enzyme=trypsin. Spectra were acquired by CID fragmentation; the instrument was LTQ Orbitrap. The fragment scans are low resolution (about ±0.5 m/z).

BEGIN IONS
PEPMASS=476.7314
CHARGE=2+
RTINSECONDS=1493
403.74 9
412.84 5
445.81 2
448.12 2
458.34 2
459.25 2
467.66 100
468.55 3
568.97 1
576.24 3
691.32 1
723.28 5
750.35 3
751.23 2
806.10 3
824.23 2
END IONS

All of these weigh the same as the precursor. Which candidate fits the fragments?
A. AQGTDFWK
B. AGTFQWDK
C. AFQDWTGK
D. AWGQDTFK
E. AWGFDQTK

B, sequence AGTFQWDK.

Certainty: confident
Peaks accounted for: 467.66 -> p-H2O++; 403.74 -> y(6)-H2O++; 723.28 -> y(5)+; 412.84 -> y(6)++; 576.24 -> y(4)+; 448.12 -> y(3)+; 691.32 -> b(6)+